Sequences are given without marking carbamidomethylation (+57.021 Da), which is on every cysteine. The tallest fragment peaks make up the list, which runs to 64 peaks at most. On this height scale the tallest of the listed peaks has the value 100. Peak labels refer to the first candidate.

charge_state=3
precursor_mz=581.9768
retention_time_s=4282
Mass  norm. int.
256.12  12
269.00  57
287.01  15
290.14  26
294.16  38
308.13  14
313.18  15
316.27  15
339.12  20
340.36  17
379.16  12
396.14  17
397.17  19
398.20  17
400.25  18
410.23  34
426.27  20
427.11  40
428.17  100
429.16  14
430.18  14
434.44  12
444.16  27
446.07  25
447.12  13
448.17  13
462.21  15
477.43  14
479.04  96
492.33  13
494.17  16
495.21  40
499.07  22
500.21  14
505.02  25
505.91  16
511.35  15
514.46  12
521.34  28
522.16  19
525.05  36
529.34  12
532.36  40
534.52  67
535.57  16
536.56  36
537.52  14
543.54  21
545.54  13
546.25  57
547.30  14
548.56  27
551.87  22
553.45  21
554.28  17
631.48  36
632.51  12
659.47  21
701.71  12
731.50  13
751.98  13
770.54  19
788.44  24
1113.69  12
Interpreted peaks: 479.04: y8²⁺ | 546.25: b5 | 532.36: y4 | 631.48: y5 | 548.56: b10-H2O²⁺ | 788.44: b7 | 499.07: b9-H2O²⁺ | 659.47: b6 | 543.54: y9²⁺ | 400.25: y3-NH3 | 316.27: y5²⁺ | 547.30: b5 M+1 | 632.51: y5 M+1 | 1113.69: b10 | 434.44: b8-H2O²⁺
Shortlist:
#1 AVFLDLEPT(fo)VVDEIR (prob. 40%)

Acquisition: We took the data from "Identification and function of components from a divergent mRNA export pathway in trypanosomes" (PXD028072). Taxon: Trypanosoma cruzi Dm28c. Affinity-purified proteins were run into 4–12% NuPAGE gel, silver-stained, excised and digested in-gel with trypsin; peptides were analysed by nano LC-MS/MS on C18 with an Orbitrap (data-dependent CID). The sample: strain: Dm28c; treatment: pull-down bait TceIF4AIII. The proteins had been digested by trypsin. Acquisition instrument: LTQ Orbitrap XL ETD. Expect fragment mass errors of up to 0.5 m/z.